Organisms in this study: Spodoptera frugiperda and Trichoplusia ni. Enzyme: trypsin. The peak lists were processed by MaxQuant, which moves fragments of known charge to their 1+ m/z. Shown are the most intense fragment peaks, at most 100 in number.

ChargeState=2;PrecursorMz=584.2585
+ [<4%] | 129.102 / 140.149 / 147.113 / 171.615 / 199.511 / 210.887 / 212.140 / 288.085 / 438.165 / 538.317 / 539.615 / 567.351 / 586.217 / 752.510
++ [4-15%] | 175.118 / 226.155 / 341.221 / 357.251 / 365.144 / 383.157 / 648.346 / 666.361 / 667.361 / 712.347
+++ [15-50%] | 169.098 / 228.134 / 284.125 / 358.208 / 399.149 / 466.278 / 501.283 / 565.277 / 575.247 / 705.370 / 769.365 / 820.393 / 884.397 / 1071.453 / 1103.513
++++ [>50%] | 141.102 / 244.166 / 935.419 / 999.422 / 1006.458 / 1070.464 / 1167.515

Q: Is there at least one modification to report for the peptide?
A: Modified: yes (oxidation on M9).

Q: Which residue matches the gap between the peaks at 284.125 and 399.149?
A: Observed 115.024, residue mass 115.027, matched to aspartate (D).

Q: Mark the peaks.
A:
y1 175.12
y5 565.28
y6 712.35
y7 769.37
y8 884.40
y9 999.42
y10 1070.46
b2 169.10
b3 284.13
b4 399.15
y5-CH4SO 501.28
y6-CH4SO 648.35
y7-CH4SO 705.37
y8-CH4SO 820.39
y9-CH4SO 935.42
y10-CH4SO 1006.46
b5-H2O 438.17
a2 141.10
p-H2O(2+) 575.25
p 1167.52
internal DDG 288.09

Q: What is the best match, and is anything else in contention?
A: PADDGFGSM[Oxidation]VR
Posterior probability: 99%
Not ruled out: none in contention

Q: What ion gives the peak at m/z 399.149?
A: The peak at m/z 399.149 belongs to b4, i.e. the first 4 residues (PADD), charge 1+.

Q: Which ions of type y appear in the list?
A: y1, y5, y6, y7, y8, y9 and y10.

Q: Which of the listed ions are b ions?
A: b2, b3 and b4.